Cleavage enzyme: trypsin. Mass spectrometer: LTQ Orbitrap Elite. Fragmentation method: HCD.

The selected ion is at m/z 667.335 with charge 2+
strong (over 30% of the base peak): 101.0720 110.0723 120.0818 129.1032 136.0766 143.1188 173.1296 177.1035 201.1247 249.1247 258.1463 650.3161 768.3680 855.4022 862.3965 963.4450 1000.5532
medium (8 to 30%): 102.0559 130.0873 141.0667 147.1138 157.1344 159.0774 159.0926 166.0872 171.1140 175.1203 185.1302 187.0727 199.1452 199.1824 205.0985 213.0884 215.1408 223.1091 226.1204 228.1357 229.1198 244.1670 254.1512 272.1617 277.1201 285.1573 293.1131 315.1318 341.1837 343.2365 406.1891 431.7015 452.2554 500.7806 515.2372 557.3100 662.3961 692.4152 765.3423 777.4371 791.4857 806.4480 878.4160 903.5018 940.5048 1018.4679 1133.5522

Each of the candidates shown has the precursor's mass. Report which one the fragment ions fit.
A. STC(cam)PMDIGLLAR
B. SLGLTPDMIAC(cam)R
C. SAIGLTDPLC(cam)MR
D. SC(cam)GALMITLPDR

B, SLGLTPDMIAC(cam)R. Tally of matched b and y ions: 1 for A, 10 for B, 3 for C and 1 for D.

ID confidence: very strong
Interpreted peaks: 173.13 = a2, 175.12 = y1, 201.12 = b2, 254.15 = internal GLT-H2O, 258.15 = b3, 272.16 = internal GLT, 406.19 = y3, 431.70 = y7^2, 650.32 = y5, 765.34 = y6, 862.40 = y7, 963.45 = y8, 1133.55 = y10